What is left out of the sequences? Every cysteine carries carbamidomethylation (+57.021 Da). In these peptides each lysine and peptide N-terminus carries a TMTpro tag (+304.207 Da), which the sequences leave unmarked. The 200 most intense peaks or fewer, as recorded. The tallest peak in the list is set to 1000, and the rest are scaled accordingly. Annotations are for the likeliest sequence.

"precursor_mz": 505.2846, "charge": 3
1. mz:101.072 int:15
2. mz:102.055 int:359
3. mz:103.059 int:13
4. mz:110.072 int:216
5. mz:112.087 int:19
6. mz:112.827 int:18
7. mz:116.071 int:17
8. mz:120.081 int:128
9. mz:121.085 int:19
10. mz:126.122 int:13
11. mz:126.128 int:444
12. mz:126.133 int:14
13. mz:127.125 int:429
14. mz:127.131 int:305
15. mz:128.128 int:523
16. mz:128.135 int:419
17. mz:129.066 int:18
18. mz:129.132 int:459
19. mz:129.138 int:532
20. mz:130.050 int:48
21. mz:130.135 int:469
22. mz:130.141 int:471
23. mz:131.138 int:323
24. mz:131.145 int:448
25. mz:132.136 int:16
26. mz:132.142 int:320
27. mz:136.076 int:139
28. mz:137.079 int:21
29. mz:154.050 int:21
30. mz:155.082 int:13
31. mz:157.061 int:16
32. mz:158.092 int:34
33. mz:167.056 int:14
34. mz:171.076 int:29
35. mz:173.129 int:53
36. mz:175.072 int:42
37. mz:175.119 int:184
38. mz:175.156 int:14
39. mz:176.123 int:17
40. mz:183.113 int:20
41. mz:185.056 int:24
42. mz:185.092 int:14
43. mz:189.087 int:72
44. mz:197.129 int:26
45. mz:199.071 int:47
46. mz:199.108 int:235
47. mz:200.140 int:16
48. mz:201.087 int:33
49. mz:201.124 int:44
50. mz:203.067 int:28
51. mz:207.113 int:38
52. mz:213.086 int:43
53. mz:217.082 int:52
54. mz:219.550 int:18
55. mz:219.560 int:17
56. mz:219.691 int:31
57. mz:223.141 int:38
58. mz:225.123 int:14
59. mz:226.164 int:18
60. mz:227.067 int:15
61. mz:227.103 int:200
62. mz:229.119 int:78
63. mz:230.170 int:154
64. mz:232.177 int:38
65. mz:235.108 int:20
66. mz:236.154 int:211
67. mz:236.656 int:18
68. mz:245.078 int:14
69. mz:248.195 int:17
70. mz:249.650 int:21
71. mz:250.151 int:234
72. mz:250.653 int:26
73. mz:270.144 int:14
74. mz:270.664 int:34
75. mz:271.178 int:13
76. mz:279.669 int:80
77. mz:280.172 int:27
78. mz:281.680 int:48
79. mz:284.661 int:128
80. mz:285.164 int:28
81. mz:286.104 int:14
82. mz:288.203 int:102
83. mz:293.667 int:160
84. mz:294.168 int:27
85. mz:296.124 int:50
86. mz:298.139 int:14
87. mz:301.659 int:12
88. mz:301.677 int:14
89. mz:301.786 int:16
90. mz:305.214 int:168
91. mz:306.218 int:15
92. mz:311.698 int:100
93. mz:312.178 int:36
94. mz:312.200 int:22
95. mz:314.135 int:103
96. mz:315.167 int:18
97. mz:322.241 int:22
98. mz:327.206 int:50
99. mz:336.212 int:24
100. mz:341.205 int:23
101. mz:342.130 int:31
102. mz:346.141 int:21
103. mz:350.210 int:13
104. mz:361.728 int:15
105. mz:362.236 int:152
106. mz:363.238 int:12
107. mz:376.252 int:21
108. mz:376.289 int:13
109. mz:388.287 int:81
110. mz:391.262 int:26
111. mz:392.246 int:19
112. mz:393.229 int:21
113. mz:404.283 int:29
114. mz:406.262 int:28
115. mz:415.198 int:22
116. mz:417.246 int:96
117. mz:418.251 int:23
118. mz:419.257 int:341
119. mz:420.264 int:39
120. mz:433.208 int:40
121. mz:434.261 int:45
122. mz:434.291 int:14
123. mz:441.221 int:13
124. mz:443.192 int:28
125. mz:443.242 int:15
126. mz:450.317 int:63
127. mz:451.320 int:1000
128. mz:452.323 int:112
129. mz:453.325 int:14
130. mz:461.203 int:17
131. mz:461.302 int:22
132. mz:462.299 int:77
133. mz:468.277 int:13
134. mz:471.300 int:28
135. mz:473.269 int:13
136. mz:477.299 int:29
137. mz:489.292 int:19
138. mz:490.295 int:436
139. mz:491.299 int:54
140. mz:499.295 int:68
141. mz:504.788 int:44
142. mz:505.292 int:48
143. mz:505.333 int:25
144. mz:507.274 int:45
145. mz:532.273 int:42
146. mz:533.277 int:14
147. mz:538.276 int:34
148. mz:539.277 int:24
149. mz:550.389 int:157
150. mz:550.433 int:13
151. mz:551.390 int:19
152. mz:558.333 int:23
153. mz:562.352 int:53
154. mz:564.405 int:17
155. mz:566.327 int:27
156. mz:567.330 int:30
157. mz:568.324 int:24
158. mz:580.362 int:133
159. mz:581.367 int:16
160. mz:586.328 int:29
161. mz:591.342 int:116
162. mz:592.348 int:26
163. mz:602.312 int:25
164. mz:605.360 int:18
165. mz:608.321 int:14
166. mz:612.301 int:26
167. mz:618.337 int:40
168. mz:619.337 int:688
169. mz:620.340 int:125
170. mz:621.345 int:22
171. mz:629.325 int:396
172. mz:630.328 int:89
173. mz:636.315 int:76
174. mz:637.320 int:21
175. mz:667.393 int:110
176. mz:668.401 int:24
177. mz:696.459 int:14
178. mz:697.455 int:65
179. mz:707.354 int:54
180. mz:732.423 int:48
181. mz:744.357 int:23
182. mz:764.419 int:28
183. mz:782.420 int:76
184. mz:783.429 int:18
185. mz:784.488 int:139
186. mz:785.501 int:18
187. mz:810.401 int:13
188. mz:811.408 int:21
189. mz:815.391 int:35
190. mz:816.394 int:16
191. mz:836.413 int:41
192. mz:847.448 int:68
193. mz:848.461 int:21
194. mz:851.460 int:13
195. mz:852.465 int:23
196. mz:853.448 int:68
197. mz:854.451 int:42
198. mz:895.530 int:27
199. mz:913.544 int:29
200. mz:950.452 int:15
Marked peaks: 102.055 immonium E, 103.059 immonium E isotope, 126.122 tag reporter, 126.128 tag reporter, 126.133 tag reporter, 127.125 tag reporter, 127.131 tag reporter, 128.128 tag reporter, 128.135 tag reporter, 129.132 tag reporter, 129.138 tag reporter, 130.135 tag reporter, 130.141 tag reporter, 131.138 tag reporter, 131.145 tag reporter, 132.136 tag reporter, 132.142 tag reporter, 226.164 y(1)++, 281.680 y(2)-H2O++, 305.214 intact tag, 306.218 intact tag isotope, 391.262 a(1), 419.257 b(1), 420.264 b(1) isotope, 434.291 y(1)-NH3, 451.320 y(1), 452.323 y(1) isotope, 453.325 y(1) 2nd isotope, 462.299 a(2), 473.269 b(2)-NH3, 490.295 b(2), 491.299 b(2) isotope, 562.352 y(2)-H2O, 580.362 y(2), 581.367 y(2) isotope, 591.342 a(3), 592.348 a(3) isotope, 602.312 b(3)-NH3, 619.337 b(3), 620.340 b(3) isotope, 621.345 b(3) 2nd isotope, 667.393 y(3), 668.401 y(3) isotope, 732.423 b(4), 782.420 y(4), 783.429 y(4) isotope, 847.448 b(5)
Possible identities: {"NAELDSEK": "high, 99%"}
Mods: only the fixed ones | Chemical formula: C52[13C]14H110N12[15N]4O23 | Precursor error: +2.6 ppm | Share of listed intensity explained: 57% | Bonds covered: 7 of 7 | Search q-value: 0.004 | Order not fixed by the main ion series: none
Probable second peptide in the scan: GHSLADPDELR, 3+, precursor 505.27. Ions: 175.119 y(1), 288.203 y(2), 417.246 y(3), 499.295 b(2), 532.273 y(4), 586.328 b(3), 629.325 y(5), 744.357 y(6), 815.391 y(7)

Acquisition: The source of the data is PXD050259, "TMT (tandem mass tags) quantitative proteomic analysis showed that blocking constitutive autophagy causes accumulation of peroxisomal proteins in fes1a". The sample is from Arabidopsis thaliana. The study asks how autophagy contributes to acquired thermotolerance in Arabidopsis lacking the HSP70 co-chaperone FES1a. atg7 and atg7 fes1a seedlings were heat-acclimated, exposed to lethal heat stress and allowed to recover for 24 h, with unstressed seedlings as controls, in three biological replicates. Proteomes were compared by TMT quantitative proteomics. Proteins were digested with trypsin. Acquired on Q Exactive HF with HCD.